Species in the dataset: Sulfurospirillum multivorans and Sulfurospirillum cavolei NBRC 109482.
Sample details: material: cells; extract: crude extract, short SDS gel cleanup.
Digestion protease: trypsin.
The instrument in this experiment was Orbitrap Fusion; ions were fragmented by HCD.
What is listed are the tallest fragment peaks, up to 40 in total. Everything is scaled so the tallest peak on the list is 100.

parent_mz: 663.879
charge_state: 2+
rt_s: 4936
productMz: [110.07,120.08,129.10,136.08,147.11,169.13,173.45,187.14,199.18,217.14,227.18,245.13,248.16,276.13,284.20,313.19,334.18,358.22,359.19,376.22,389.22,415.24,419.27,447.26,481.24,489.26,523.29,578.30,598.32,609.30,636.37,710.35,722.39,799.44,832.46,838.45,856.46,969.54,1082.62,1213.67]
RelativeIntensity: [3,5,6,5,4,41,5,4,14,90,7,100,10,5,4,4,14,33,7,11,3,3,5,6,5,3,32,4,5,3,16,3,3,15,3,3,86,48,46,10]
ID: IMLLGYIFQTK, probability 0.99
Modified residues: none
Chemical formula: C64H103N13O15S
Calculated mass: 1325.7417 Da
Intensity explained: 88%
Measured neutral mass: 1325.743 Da
Ion assignments: y1 at 147.11; y2 at 248.16; y3 at 376.22; y4 at 523.29; y5 at 636.37; y6 at 799.44; y7 at 856.46; y8 at 969.54; y9 at 1082.62; y10 at 1213.67; b2 at 245.13; b3 at 358.22; y1-18 at 129.10; y3-17 at 359.19; y7-18 at 838.45; a2 at 217.14; int. LL-28 at 199.18; int. LL at 227.18; int. FQ at 276.13; int. LLG at 284.20; int. LGY at 334.18; int. IFQ at 389.22; int. MLLG at 415.24; int. LLGY at 447.26; int. GYIF at 481.24; immonium F at 120.08; immonium Y at 136.08